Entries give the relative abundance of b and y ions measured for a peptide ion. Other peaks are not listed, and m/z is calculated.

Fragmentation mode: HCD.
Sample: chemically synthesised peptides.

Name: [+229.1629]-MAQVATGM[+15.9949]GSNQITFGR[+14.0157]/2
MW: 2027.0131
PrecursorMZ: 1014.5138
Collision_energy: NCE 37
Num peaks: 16
189.135 230 y1
246.156 60 y2
361.211 599 b1
393.224 120 y3
432.248 579 b2
494.272 120 y4
560.306 999 b3
607.356 70 y5
659.375 529 b4
730.412 430 b5
735.415 50 y6
831.460 220 b6
849.458 70 y7
888.481 140 b7
936.490 50 y8
993.511 180 y9

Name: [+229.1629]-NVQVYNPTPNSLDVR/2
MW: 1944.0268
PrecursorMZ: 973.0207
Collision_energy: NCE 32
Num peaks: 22
175.119 230 y1
274.187 999 y2
344.213 346 b1
389.214 38 y3
443.282 307 b2
571.340 615 b3
589.330 38 y5
670.409 423 b4
800.426 230 y7
801.418 38 y14^2+
833.472 384 b5
901.474 77 y8
947.515 461 b6
998.527 423 y9
1044.568 38 b7
1112.569 269 y10
1145.615 192 b8
1275.633 307 y11
1374.701 154 y12
1502.760 154 y13
1601.828 77 y14
1671.854 115 b13

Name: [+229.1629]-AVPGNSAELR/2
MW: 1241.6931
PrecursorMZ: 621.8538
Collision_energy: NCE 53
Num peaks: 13
175.119 519 y1
288.203 340 y2
301.207 999 b1
400.276 559 b2
417.246 10 y3
488.283 20 y4
554.350 120 b4
575.315 20 y5
668.393 90 b5
689.358 10 y6
746.379 30 y7
755.425 20 b6
843.432 50 y8

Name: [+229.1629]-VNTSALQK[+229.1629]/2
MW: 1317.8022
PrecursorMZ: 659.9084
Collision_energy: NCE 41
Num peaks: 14
329.239 719 b1
376.276 999 y1
443.282 490 b2
504.334 609 y2
544.329 220 b3
617.418 450 y3
631.361 480 b4
688.456 400 y4
702.398 759 b5
775.488 420 y5
815.482 460 b6
876.535 200 y6
943.541 360 b7
990.578 559 y7

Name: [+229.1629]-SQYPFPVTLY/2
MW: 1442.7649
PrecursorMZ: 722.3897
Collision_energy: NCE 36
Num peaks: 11
182.081 40 y1
295.165 40 y2
317.202 30 b1
445.261 190 b2
592.334 10 y5
608.324 619 b3
705.377 100 b4
852.445 999 b5
949.498 20 b6
1048.567 70 b7
1149.614 30 b8

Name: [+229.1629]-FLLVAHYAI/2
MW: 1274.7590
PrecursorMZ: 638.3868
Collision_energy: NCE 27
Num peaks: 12
366.202 50 y3
377.239 10 b1
455.789 999 b6^2+
490.323 10 b2
503.261 60 y4
537.321 849 b7^2+
572.839 889 b8^2+
574.298 30 y5
603.407 40 b3
702.475 90 b4
773.512 360 b5
910.571 80 b6

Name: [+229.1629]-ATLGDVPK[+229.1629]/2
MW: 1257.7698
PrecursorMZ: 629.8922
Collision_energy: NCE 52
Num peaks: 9
301.207 989 b1
376.276 519 y1
402.255 669 b2
473.328 999 y2
515.339 150 b3
572.361 160 b4
687.387 859 b5
744.445 20 y5
786.456 10 b6

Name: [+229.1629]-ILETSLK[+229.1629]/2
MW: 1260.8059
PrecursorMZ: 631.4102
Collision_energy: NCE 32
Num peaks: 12
343.254 999 b1
376.276 490 y1
456.338 420 b2
489.360 180 y2
576.392 280 y3
585.381 500 b3
677.440 490 y4
686.429 170 b4
773.461 150 b5
806.482 340 y5
886.545 100 b6
919.566 639 y6

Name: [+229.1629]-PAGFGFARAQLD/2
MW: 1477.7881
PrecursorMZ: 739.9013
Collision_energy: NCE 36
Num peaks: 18
134.045 50 y1
247.129 120 y2
327.223 40 b1
398.260 290 b2
455.282 210 b3
517.293 400 b8^2+
552.811 90 b9^2+
602.350 250 b4
616.841 689 b10^2+
659.371 999 b5
673.383 490 b11^2+
806.440 420 b6
820.431 40 y7
877.453 390 y8
1024.521 110 y9
1081.542 320 y10
1104.615 30 b9
1152.580 180 y11

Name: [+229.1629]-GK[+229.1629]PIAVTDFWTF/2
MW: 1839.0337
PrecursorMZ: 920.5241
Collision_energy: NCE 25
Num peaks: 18
267.134 100 y2
287.192 10 b1
453.213 70 y3
512.850 150 b6^2+
563.373 100 b7^2+
600.282 10 y4
620.887 719 b8^2+
644.450 90 b2
694.421 999 b9^2+
787.461 949 b10^2+
816.356 20 y6
837.985 759 b11^2+
854.586 40 b4
925.624 40 b5
1024.692 70 b6
1125.740 20 b7
1196.599 10 y10
1240.767 40 b8